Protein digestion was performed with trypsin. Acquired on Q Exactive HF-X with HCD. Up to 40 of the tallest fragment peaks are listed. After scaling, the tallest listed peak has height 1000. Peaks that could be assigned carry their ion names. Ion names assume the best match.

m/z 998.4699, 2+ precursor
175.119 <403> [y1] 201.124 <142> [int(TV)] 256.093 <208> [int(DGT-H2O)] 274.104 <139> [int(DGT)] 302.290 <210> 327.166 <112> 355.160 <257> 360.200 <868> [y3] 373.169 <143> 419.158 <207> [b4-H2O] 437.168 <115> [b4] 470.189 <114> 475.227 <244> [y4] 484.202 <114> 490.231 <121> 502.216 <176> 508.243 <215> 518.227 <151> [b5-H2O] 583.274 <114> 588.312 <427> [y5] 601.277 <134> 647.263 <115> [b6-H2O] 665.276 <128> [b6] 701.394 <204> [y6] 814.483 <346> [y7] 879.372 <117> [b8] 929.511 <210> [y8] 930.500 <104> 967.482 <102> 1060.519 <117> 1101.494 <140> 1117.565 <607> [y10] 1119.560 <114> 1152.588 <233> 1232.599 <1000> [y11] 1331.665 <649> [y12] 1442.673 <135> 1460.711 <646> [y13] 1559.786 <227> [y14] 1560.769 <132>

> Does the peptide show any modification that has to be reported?
No.

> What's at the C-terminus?
R (arginine).

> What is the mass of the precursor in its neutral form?
Result 1994.925 Da; calc: (m/z − 1.00728) × 2.

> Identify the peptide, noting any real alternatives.
YDGTVEVDGMDLILDGQR
Probability correct: 99%

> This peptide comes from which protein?
Glyceraldehyde-3-phosphate dehydrogenase (GAP, D7FSU9), residues 97 to 114.

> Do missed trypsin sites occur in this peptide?
Missed sites: 0.